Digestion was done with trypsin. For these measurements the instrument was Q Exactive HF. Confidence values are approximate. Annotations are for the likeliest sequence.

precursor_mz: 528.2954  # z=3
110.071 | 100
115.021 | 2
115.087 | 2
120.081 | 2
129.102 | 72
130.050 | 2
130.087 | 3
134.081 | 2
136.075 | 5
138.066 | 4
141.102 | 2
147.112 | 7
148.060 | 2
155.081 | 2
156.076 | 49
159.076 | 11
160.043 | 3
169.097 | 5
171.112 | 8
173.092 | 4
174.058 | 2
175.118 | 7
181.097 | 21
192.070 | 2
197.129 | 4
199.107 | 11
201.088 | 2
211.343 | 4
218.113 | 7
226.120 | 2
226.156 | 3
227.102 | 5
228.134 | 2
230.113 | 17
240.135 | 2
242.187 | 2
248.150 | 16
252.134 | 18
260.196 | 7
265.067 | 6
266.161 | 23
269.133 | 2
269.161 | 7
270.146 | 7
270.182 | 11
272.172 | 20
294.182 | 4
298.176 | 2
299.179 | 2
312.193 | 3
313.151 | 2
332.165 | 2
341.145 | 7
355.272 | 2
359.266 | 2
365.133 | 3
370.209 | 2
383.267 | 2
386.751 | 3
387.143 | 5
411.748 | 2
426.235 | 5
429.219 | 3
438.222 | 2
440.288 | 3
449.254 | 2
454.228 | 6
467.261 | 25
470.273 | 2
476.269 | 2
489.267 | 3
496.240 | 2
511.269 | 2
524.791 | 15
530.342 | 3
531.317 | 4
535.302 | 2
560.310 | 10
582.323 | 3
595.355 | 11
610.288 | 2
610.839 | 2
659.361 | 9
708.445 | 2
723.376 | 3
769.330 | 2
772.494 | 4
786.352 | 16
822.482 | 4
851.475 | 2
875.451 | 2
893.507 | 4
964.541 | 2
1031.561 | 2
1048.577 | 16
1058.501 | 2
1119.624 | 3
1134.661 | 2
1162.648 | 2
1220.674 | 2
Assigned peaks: y1 +H (156.076), y2 +L (269.161), y3 +T (370.209), y4 +P (467.261), y5 +K (595.355), y5^2 (298.176), y6 +I (708.445), y7 +N (822.482), y7^2 (411.748), y8^2 +E (476.269), y9 +P (1048.577), y9^2 (524.791), y10 +A (1119.624), y10^2 (560.310), y11 +T (1220.674), y11^2 (610.839), y12^2 +P (659.361), b2 +HK (266.161), b5 +PTA (535.302), b8 +PEN (875.451), b8^2 (438.222), y1-18 (138.066), y4-18 (449.254), y9-17 (1031.561), b2-18 (248.150), b8-18^2 (429.219), int(AP-28) (141.102), int(TA-18) (155.081), int(AP) (169.097), int(PT-28) (171.112), int(TA) (173.092), int(PT-18) (181.097), int(PT) (199.107), int(KP) (226.156), int(PE) (227.102), int(NI) (228.134), int(IK) (242.187), int(PTA-18) (252.134), int(PTA) (270.146), int(PTL-18) (294.182), int(PTL) (312.193), int(PEN) (341.145), int(IKPT) (440.288), int(PENI) (454.228), int(PTAPE) (496.240), int(PENIK) (582.323), immonium H (110.071)
Sequence: HKPTAPENIKPTLH
Chance of being right: 98%
PTMs: none; Elemental formula: C71H115N21O20; Calculated mass: 1581.8627 Da; Precursor error: +1.0 ppm; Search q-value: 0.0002